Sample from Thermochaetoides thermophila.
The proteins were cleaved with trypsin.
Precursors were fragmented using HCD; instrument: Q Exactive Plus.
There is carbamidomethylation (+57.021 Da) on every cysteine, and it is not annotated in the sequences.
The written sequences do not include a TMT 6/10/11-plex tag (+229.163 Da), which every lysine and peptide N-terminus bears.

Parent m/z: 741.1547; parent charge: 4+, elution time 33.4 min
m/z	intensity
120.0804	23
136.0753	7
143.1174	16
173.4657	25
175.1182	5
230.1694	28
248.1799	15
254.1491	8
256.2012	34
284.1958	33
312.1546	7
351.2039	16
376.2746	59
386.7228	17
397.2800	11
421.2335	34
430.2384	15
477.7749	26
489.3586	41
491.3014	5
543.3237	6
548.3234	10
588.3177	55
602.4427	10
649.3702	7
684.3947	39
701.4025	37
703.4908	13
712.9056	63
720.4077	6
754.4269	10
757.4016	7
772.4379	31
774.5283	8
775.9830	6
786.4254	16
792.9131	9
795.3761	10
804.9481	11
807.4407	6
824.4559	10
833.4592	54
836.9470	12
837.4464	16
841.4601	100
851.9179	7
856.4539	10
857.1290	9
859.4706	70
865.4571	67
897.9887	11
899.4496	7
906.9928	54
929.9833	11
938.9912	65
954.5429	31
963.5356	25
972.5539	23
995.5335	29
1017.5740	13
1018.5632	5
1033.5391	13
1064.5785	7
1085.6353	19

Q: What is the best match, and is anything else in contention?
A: SAAELASILFGTM[Oxidation]GPPRPLSATGDK
Conf.: 99%

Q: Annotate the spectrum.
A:
120.0804  F immonium
230.1694  cleaved tag
376.2746  y1
491.3014  y2
548.3234  y3
588.3177  b4
649.3702  y4
684.3947  y11 2+
701.4025  b5
712.9056  y12 2+
720.4077  y5
754.4269  b6-H2O
772.4379  b6
786.4254  y13 2+
804.9481  y14-CH4SO 2+
807.4407  y6
833.4592  y15-CH4SO 2+
836.9470  y14 2+
837.4464  y14 2+ isotope
841.4601  b7-H2O
856.4539  y15-H2O 2+
859.4706  b7
865.4571  y15 2+
906.9928  y16-CH4SO 2+
929.9833  y16-H2O 2+
938.9912  y16 2+
954.5429  b8-H2O
963.5356  y17-CH4SO 2+
972.5539  b8
995.5335  y17 2+
1017.5740  y8
1085.6353  b9